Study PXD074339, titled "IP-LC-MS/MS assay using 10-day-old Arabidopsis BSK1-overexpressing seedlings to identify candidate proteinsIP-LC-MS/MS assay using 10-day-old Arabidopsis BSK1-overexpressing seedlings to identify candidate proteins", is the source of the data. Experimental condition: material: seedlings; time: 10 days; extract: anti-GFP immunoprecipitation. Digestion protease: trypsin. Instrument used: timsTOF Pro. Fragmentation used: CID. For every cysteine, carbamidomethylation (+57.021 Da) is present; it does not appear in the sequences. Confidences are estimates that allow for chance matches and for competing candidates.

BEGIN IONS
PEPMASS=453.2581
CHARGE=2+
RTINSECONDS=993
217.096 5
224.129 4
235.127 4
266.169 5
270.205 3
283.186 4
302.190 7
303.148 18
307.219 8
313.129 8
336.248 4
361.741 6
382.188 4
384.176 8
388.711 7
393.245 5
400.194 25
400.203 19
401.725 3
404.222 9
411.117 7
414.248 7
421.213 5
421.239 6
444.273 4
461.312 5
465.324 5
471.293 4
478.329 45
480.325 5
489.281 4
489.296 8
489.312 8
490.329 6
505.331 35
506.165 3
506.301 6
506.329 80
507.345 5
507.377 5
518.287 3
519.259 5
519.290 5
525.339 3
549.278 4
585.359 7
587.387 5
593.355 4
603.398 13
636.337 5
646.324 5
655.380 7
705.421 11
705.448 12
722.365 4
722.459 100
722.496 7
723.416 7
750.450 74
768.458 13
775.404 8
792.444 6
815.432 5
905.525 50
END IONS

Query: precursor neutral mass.
The value is 904.502 Da, the product of (m/z − 1.00728) and 2.

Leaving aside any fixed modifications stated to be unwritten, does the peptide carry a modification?
No, there is none to report.

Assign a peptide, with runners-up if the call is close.
IRVHPFH
Estimated probability: 0.85
Also possible: something else (0.15)

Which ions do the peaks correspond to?
| m/z | ion |
|---|---|
| 303.148 | y2+ +FH |
| 400.194 | y3+ +P |
| 636.337 | y5+ +VH |
| 792.444 | y6+ +R |
| 506.329 | b4+ |
| 302.190 | b5++ +P |
| 750.450 | b6+ +F |
| 382.188 | y3-H2O+ |
| 775.404 | y6-NH3+ |
| 489.296 | b4-NH3+ |
| 585.359 | b5-H2O+ |
| 478.329 | a4+ |
| 905.525 | precursor+ |